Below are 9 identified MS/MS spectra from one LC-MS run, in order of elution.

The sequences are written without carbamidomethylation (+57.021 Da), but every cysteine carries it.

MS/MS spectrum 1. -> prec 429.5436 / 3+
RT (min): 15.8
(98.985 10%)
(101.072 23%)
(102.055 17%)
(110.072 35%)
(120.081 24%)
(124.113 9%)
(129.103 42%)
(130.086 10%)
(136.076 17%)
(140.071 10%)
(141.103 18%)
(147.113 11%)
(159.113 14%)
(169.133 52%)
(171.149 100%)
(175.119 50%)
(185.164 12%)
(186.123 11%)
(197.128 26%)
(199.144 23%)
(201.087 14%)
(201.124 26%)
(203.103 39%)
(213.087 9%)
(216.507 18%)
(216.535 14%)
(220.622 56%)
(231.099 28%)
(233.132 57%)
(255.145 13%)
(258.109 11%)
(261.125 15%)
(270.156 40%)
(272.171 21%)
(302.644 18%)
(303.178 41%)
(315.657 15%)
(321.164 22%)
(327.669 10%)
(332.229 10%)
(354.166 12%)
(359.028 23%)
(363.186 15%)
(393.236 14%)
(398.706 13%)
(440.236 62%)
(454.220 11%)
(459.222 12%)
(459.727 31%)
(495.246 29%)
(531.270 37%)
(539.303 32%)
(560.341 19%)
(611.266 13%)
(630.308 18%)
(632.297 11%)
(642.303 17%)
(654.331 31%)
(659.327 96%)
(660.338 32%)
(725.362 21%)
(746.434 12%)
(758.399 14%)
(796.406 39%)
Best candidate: M(+15.99)LTEAADVHQR (confidence 99%)
PTMs: oxidation on M1
Chemical formula: C52H87N17O19S
Precursor mass error: +0.4 ppm
Order taken from the database: M1-L2, T3-E4
Marked peaks: imm. Q at 101.072, imm. E at 102.055, imm. H at 110.072, y1 at 175.119, b2-CH4SO at 197.128, y3 2+ at 220.622, a2 at 233.132, int. AAD at 258.109, b2 at 261.125, y4 2+ at 270.156, y2 at 303.178, y5 2+ at 327.669, y6 2+ at 363.186, y7 2+ at 398.706, y3 at 440.236, y8-H2O 2+ at 454.220, y4 at 539.303, y5 at 654.331, y6 at 725.362, y7 at 796.406

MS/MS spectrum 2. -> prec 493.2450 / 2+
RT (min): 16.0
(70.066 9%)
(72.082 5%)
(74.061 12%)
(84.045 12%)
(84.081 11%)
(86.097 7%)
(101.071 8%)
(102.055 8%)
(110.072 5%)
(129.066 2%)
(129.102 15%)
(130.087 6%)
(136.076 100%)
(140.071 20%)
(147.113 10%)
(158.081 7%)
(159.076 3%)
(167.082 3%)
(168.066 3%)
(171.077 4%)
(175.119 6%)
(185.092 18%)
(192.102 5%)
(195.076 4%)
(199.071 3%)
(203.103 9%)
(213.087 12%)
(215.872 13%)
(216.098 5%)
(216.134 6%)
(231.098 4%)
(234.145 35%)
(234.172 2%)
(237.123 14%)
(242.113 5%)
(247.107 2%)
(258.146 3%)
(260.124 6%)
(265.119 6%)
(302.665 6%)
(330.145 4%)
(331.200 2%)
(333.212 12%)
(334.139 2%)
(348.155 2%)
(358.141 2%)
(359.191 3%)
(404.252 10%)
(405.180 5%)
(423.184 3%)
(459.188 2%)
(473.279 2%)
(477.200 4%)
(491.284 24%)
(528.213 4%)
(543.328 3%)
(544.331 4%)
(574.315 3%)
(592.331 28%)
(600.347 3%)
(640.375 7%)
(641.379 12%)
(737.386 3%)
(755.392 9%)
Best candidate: ETYTSAVSK (confidence 99%)
PTMs: none
Chemical formula: C42H68N10O17
Precursor mass error: -1.0 ppm
Order taken from the database: E1-T2
Marked peaks: imm. V at 72.082, imm. T at 74.061, imm. E-H2O at 84.045, imm. K-NH3 at 84.081, a1 at 102.055, y1-H2O at 129.102, y1-NH3 at 130.087, imm. Y at 136.076, y1 at 147.113, int. SA at 159.076, a2 at 203.103, b2-H2O at 213.087, y2-H2O at 216.134, b2 at 231.098, y2 at 234.145, int. TY-CO at 237.123, int. TSA-H2O at 242.113, int. TY-H2O at 247.107, int. SAV at 258.146, int. TSA at 260.124, int. TY at 265.119, y3 at 333.212, int. TSAV at 359.191, y4 at 404.252, int. YTSA at 423.184, y5-H2O at 473.279, b4-H2O at 477.200, y5 at 491.284, y6-H2O at 574.315, y6 at 592.331, y7-H2O at 737.386, y7 at 755.392

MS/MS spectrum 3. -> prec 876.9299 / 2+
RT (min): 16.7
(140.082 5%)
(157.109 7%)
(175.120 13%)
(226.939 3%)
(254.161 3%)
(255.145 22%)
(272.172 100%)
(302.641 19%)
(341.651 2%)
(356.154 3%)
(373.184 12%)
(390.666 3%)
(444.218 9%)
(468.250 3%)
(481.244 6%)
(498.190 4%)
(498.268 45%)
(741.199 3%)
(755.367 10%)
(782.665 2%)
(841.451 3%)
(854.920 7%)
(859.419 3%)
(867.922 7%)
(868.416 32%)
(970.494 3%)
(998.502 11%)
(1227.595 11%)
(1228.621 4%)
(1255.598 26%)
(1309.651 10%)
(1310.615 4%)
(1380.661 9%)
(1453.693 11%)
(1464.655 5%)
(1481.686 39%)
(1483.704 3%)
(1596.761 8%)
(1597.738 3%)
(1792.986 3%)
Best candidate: RSEAPQTVEQEPEPR (confidence 99%)
PTMs: none
Chemical formula: C72H117N23O28
Precursor mass error: +0.8 ppm
Order taken from the database: S2-E3, P5-E9, Q10-E11, P12-E13
Marked peaks: y1-H2O at 157.109, y1 at 175.120, y2-H2O at 254.161, y2-NH3 at 255.145, y2 at 272.172, b3-NH3 at 356.154, b3 at 373.184, b4 at 444.218, y4-NH3 at 481.244, y4 at 498.268, y6 at 755.367, prec-H2O 2+ at 867.922, prec-NH3 2+ at 868.416, a9 at 970.494, b9 at 998.502, a11 at 1227.595, b11 at 1255.598, y11 at 1309.651, y12 at 1380.661, a13 at 1453.693, b13-NH3 at 1464.655, b13 at 1481.686, y14 at 1596.761

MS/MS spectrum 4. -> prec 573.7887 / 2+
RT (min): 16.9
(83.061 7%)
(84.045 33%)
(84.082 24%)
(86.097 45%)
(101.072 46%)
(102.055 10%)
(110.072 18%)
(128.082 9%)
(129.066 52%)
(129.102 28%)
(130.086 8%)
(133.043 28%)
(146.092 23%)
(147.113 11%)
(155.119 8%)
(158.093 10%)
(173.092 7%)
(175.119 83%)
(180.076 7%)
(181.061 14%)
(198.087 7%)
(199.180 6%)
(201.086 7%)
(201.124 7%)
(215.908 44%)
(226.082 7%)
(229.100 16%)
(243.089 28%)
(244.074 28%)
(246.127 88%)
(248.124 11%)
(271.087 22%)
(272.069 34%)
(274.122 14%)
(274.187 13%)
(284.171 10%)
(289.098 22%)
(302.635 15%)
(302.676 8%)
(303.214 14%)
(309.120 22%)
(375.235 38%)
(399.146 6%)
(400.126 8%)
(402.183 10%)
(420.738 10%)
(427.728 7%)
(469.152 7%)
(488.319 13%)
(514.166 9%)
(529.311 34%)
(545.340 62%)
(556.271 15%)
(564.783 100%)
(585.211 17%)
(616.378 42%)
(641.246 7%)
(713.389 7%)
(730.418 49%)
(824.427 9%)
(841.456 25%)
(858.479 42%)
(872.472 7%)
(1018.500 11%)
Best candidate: QCQNAGITVR (confidence 99%)
PTMs: only the fixed ones
Chemical formula: C45H79N17O16S
Precursor mass error: +1.5 ppm
Order taken from the database: none
Marked peaks: imm. Q-NH3 at 84.045, imm. L/I at 86.097, a1 at 101.072, int. AG at 129.066, imm. C(cam) at 133.043, y1-NH3 at 158.093, y1 at 175.119, int. TV at 201.124, b2-H2O at 271.087, b2-NH3 at 272.069, y2 at 274.187, b2 at 289.098, y3 at 375.235, b3-H2O at 399.146, b3-NH3 at 400.126, y8-H2O 2+ at 420.738, y4 at 488.319, b4-NH3 at 514.166, y5 at 545.340, prec-H2O 2+ at 564.783, b5-NH3 at 585.211, y6 at 616.378, b6-H2O at 641.246, y7-NH3 at 713.389, y7 at 730.418, y8-NH3 at 841.456, y8 at 858.479, y9 at 1018.500

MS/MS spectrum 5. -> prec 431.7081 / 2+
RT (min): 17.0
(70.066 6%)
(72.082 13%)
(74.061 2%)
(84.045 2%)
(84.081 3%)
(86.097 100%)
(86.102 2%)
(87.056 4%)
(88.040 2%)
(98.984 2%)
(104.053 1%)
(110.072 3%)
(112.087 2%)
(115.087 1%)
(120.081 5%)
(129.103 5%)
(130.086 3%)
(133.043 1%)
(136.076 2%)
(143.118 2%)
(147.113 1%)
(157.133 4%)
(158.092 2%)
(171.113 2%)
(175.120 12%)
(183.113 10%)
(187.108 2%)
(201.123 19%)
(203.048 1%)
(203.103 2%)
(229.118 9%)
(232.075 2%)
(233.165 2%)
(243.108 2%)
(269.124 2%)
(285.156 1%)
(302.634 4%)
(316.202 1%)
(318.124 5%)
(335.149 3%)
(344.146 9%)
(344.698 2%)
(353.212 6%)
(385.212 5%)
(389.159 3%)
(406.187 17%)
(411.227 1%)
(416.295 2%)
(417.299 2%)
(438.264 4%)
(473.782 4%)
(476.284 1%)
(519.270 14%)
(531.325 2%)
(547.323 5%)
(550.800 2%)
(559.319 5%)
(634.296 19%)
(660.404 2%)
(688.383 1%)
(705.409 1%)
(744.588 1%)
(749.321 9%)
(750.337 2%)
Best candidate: LDDIACR (confidence 99%)
PTMs: only the fixed ones
Chemical formula: C34H59N11O13S
Precursor mass error: +0.2 ppm
Order taken from the database: none
Marked peaks: imm. L/I at 86.097, imm. D at 88.040, imm. R-NH3 at 112.087, imm. C(cam) at 133.043, y1-NH3 at 158.092, y1 at 175.120, a2 at 201.123, b2 at 229.118, int. AC at 232.075, y2-NH3 at 318.124, y2 at 335.149, b3 at 344.146, y3-NH3 at 389.159, y3 at 406.187, y4 at 519.270, y5 at 634.296, y6 at 749.321

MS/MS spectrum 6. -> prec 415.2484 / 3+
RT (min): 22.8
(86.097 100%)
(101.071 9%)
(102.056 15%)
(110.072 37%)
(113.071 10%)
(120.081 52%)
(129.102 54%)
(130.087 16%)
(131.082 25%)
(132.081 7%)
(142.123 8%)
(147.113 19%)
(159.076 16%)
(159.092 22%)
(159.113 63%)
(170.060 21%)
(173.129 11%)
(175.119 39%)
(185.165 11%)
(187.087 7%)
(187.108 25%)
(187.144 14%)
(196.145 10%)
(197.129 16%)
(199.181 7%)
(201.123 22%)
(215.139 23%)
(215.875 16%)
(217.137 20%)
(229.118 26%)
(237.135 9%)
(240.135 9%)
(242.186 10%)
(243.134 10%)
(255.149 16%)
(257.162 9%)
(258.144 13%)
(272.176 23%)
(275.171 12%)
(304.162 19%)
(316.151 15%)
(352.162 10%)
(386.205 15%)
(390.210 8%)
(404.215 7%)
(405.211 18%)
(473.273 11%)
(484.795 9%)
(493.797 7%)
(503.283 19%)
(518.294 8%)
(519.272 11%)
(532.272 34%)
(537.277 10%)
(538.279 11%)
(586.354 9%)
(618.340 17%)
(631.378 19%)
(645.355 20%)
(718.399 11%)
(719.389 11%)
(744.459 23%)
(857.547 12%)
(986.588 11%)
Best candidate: ASVEILKVEQK (confidence 99%)
PTMs: none
Chemical formula: C55H98N14O18
Precursor mass error: +4.0 ppm
Order taken from the database: A1-S2
Marked peaks: imm. L/I at 86.097, imm. Q at 101.071, imm. E at 102.056, y1-H2O at 129.102, y1-NH3 at 130.087, a2 at 131.082, y1 at 147.113, b2 at 159.076, b3-H2O at 240.135, y2-H2O at 257.162, b3 at 258.144, y2 at 275.171, int. SVE at 316.151, y3-H2O at 386.205, y3 at 404.215, y8-H2O 2+ at 484.795, y8 2+ at 493.797, y4 at 503.283, y5 at 631.378, y6 at 744.459, y7 at 857.547, y8 at 986.588

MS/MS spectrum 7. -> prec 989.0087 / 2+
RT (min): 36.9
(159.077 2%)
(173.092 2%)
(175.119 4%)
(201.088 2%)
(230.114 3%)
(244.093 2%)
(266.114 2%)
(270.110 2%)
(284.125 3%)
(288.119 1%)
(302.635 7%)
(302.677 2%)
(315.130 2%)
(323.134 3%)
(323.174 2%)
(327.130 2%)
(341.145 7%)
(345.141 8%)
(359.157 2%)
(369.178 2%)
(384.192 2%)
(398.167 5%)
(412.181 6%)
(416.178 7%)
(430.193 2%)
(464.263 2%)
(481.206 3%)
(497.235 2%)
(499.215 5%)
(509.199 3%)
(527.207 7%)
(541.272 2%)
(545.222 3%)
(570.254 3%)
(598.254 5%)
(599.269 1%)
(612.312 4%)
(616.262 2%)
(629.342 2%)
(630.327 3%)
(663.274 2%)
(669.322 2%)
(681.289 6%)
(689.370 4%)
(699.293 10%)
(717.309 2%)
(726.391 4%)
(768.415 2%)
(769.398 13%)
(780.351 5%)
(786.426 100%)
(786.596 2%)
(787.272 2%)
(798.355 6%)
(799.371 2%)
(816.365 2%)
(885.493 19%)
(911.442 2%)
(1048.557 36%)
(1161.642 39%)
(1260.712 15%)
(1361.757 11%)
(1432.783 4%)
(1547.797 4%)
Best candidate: EATGADATVIYVPPQFAAR (confidence 99%)
PTMs: none
Chemical formula: C89H137N23O28
Precursor mass error: +1.3 ppm
Order taken from the database: E1-A2, T3-G4, P14-Q15, F16-A18
Marked peaks: int. TG at 159.077, a2 at 173.092, y1 at 175.119, b2 at 201.088, int. ATG at 230.114, int. GAD at 244.093, int. DAT-H2O at 270.110, b3-H2O at 284.125, int. DAT at 288.119, int. GADA at 315.130, int. PPQ at 323.174, b4-H2O at 341.145, int. TGAD at 345.141, b4 at 359.157, b5-H2O at 412.181, b5 at 430.193, y4 at 464.263, b6-H2O at 527.207, b6 at 545.222, b7-H2O at 598.254, int. PPQFAA at 612.312, b7 at 616.262, y6 at 689.370, b8-H2O at 699.293, b8 at 717.309, y7-NH3 at 769.398, y7 at 786.426, b9-H2O at 798.355, b9 at 816.365, y8 at 885.493, b10-H2O at 911.442, y9 at 1048.557, y10 at 1161.642, y11 at 1260.712, y12 at 1361.757, y13 at 1432.783, y14 at 1547.797

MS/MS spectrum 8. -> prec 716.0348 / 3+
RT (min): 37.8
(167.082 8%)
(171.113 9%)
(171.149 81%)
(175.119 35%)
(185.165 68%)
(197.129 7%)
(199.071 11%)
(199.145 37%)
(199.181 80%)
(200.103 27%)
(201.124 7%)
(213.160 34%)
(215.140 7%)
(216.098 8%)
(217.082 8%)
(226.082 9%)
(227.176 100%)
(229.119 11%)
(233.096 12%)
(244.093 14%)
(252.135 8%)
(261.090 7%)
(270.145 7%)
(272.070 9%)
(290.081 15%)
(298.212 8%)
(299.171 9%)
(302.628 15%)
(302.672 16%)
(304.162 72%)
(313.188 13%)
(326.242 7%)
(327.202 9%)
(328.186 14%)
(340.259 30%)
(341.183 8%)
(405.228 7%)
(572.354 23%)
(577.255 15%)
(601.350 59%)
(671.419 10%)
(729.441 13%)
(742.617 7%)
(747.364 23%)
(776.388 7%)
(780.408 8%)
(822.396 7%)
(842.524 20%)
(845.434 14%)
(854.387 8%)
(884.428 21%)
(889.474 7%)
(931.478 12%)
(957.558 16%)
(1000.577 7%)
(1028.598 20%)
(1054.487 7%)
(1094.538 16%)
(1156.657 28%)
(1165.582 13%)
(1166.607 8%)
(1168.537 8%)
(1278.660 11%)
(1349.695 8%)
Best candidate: LLLVAQLYNSM(+15.99)HGLGTDER (confidence 95%)
PTMs: oxidation on M11
Chemical formula: C93H152N26O30S
Precursor mass error: -2.9 ppm
Order taken from the database: A5-M11, G13-L14, G15-D17
Marked peaks: y1 at 175.119, a2 at 199.181, b2 at 227.176, int. VAQ at 299.171, y2 at 304.162, int. AQL at 313.188, int. LLV at 326.242, b3 at 340.259, y5 at 577.255, y7 at 747.364, y15-CH4SO 2+ at 822.396, y15 2+ at 854.387, y8 at 884.428, y10-CH4SO at 1054.487, y11-CH4SO at 1168.537
Looks chimeric with: VVEMECEIQADLKPVMVR, charge 3, m/z 716.03; its peaks: b2 at 199.145, b3 at 328.186, y3 at 405.228, y5 at 601.350, y6 at 729.441, y7 at 842.524, y8 at 957.558, y9 at 1028.598, y10 at 1156.657

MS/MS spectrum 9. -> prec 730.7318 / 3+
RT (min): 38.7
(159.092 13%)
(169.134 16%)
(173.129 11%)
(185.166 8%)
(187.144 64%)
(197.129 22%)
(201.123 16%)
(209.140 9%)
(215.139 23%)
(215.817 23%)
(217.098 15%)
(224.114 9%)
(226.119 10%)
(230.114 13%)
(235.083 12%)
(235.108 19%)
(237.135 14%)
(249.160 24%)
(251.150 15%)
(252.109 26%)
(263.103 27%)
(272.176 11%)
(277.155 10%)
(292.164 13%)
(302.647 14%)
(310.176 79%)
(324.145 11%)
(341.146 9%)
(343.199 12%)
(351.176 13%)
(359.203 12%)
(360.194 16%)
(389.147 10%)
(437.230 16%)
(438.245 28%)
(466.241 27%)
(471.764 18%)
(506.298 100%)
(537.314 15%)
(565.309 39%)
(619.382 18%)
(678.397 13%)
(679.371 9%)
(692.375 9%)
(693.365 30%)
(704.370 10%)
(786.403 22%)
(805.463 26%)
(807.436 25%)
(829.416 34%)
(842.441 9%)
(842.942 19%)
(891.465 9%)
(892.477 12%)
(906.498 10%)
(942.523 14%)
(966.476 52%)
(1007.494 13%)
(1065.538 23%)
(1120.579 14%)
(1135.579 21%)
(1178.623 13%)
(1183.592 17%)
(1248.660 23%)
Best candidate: TLNHVLEVNDLHWIPVYK (confidence 99%)
PTMs: none
Chemical formula: C103H156N26O27
Precursor mass error: +4.7 ppm
Order taken from the database: T1-L2, N3-H4, N9-D10, Y17-K18
Marked peaks: imm. W at 159.092, a2 at 187.144, b2-H2O at 197.129, int. HV-CO at 209.140, b2 at 215.139, int. NH-CO at 224.114, int. HV at 237.135, int. LH at 251.150, int. NH at 252.109, y2-H2O at 292.164, y2 at 310.176, int. HW at 324.145, int. NHV at 351.176, int. PVY at 360.194, int. LHW at 437.230, a4 at 438.245, b4 at 466.241, y7 2+ at 471.764, y4 at 506.298, a5 at 537.314, b5 at 565.309, y5 at 619.382, b6 at 678.397, y11 2+ at 692.375, b12 2+ at 693.365, b13 2+ at 786.403, y6 at 805.463, b7 at 807.436, b14 2+ at 842.942, b15 2+ at 891.465, b8 at 906.498, y7 at 942.523, b10 at 1135.579, b11 at 1248.660

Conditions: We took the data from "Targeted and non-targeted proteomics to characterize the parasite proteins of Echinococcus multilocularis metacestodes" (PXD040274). The analysed material came from Echinococcus multilocularis. Conditions of this sample: material: metacestode vesicle tissue; method: nanoLC C18, Q Exactive, data-dependent label-free. The peptides result from digestion with trypsin. Dissociation method: HCD.